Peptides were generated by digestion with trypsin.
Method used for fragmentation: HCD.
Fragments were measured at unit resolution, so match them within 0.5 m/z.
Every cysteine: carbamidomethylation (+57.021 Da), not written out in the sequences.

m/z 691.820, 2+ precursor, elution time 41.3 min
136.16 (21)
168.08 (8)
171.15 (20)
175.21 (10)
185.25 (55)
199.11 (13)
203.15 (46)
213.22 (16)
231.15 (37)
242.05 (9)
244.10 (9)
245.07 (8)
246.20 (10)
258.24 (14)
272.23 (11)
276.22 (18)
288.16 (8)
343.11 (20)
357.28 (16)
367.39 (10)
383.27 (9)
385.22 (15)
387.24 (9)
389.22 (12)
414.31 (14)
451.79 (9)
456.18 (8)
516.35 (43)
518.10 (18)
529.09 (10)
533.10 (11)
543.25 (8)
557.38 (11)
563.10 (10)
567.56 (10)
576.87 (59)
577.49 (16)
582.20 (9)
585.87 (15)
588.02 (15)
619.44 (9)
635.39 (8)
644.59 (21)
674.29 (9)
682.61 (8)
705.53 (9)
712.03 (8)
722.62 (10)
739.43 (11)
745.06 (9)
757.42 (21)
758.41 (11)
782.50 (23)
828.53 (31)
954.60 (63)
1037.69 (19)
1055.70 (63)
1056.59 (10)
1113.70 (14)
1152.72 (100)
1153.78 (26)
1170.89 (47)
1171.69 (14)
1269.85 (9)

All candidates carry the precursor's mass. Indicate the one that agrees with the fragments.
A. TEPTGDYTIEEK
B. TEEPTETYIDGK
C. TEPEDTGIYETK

Pick A, TEPTGDYTIEEK. b and y ions matched: 9 for A, 3 for B and 4 for C.

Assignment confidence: 0.99
What each peak is: 276.22 [y2] | 619.44 [y5] | 782.50 [y6] | 954.60 [y8] | 1055.70 [y9] | 1152.72 [y10] | 576.87 [y10²⁺] | 231.15 [b2] | 258.24 [y2-H2O] | 387.24 [y3-H2O] | 213.22 [b2-H2O] | 203.15 [a2] | 136.16 [Imm-Y] | 1056.59 [y9 isotope] | 1153.78 [y10 isotope]